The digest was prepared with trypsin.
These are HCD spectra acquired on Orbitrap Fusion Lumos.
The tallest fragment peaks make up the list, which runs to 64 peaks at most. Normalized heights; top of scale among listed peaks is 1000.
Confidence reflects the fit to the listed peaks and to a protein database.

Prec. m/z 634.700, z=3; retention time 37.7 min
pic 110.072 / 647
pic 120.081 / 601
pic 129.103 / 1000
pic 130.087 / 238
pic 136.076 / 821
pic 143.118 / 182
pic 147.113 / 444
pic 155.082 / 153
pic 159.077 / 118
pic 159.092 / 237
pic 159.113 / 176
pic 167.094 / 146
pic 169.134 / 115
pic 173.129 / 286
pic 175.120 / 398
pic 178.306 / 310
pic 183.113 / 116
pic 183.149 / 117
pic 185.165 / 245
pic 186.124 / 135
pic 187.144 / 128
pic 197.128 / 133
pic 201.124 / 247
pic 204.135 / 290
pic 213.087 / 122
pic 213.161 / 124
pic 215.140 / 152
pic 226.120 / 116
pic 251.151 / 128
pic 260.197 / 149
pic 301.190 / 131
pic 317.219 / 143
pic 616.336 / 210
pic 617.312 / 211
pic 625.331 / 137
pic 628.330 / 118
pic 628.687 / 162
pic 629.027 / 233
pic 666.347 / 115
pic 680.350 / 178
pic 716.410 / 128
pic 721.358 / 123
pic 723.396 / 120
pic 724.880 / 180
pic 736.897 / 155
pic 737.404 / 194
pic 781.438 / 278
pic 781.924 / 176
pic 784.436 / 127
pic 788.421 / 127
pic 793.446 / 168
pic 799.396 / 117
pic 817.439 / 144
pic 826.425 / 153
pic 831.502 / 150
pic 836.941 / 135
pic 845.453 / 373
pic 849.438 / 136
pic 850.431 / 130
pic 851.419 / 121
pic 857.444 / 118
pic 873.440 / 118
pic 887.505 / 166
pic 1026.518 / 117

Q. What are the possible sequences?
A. KGTAISLVEAHDHLLLGK 0.99

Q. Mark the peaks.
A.
y1-H2O: 129.103
immonium H: 110.072
y1: 147.113
y2: 204.135
y1-NH3: 130.087
precursor-NH3+++: 629.027
y11++: 616.336
b14++ isotope: 737.404
b13++: 680.350
y3++: 159.113
b15++: 793.446
y17++: 887.505
precursor-H2O+++: 628.687
b14++: 736.897
y3: 317.219
b2: 186.124
y13++: 716.410
b15-H2O++: 784.436